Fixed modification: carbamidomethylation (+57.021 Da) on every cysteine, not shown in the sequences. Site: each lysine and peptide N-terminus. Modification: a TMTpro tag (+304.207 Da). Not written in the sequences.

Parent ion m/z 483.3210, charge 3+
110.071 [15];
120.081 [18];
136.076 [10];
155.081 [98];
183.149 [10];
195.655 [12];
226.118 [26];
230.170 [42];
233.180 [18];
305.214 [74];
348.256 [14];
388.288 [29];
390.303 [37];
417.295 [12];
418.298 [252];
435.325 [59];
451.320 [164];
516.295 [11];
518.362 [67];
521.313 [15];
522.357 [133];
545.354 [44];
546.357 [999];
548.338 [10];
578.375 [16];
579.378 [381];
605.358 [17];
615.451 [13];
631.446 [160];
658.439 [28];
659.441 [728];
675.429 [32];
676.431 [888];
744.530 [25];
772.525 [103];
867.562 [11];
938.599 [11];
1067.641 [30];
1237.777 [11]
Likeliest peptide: LQIIPGAK (confidence 0.99)
Monoisotopic mass: 1446.9419 Da; Mass error: -0.5 ppm; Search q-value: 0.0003; Order not shown by the fragments: none
Assignments: 546.357 = b2, 676.431 = y4, 659.441 = b3, 579.378 = y3, 418.298 = b1, 451.320 = y1, 631.446 = a3, 522.357 = y2, 772.525 = b4, 155.081 = internal PG, 305.214 = intact tag, 518.362 = a2, 390.303 = a1, 226.118 = internal PGA, 744.530 = a4

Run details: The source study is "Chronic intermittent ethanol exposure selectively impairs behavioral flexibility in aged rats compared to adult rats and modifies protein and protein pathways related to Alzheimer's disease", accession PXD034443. Sample origin: Rattus norvegicus. Sample details: material: hippocampus; time: young adult (8 weeks old at start); tmt mix: ethanol gavage and water gavage rats; fraction: 21. The protease used was trypsin. The instrument used was Q Exactive HF.